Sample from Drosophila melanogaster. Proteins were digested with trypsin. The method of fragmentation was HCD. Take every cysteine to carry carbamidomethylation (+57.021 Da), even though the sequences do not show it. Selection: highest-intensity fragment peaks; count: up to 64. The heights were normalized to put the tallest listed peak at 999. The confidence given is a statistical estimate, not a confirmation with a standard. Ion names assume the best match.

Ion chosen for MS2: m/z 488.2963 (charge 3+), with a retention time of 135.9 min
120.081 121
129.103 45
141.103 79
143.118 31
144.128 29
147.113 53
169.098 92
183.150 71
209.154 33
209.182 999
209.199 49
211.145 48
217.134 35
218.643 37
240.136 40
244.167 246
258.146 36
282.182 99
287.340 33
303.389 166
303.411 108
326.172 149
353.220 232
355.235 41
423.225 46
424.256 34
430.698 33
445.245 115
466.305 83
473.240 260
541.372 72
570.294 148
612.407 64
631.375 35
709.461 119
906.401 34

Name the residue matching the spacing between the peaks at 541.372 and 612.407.
That is a gap of 71.035, so it matches alanine (A) (residue mass 71.037).

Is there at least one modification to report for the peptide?
No modification to report.

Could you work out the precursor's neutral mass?
The neutral mass is 1461.867 Da, from (m/z − 1.00728) × 3.

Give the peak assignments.
Imm-F at 120.081; y1-H2O+ at 129.103; y1+ at 147.113; a2+ at 183.150; b2+ at 211.145; int. APA at 240.136; y2+ at 244.167; int. PIA at 282.182; b3+ at 326.172; int. IAPA at 353.220; y7++ at 355.235; a4+ at 445.245; int. PALAI at 466.305; b4+ at 473.240; y5+ at 541.372; b5+ at 570.294; y6+ at 612.407; y7+ at 709.461

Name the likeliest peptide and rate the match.
1) PIDFPIAPALAIPK 0.99